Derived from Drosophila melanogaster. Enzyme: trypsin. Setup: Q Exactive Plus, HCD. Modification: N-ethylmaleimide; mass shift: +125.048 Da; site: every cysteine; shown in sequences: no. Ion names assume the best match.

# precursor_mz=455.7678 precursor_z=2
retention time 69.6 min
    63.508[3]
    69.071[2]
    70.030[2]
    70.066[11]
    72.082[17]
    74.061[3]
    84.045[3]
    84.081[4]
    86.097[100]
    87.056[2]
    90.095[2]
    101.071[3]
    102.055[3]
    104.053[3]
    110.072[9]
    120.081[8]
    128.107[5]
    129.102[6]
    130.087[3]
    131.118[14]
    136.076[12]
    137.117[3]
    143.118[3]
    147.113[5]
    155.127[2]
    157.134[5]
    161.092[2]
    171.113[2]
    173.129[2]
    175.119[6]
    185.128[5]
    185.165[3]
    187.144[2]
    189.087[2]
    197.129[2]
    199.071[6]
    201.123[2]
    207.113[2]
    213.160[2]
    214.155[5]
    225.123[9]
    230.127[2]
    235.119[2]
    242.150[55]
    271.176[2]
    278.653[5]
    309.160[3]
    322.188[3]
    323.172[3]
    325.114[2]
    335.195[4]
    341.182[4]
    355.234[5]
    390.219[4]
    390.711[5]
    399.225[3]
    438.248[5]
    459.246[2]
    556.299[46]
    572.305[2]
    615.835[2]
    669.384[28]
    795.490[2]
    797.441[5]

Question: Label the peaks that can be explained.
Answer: y1 = 175.12, y2 = 322.19, y3 = 459.25, y4 = 556.30, y4++ = 278.65, y5 = 669.38, y5++ = 335.20, y6 = 797.44, y6++ = 399.23, b2 = 242.15, b3 = 355.23, y6-NH3++ = 390.71, b2-NH3 = 225.12, a2 = 214.16, int PH = 235.12, Imm-P = 70.07, Imm-Q-NH3 = 84.05, Imm-L/I = 86.10, Imm-Q = 101.07, Imm-H = 110.07, Imm-F = 120.08

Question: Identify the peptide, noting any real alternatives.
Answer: IQLPHFR (confidence 0.99)

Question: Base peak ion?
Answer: m/z 86.097 is Imm-L/I: the immonium ion of leucine or isoleucine.

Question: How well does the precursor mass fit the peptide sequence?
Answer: With a calculated m/z of 455.7665, the error comes to +2.8 ppm.

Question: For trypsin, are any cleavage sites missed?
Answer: Missed sites: 0.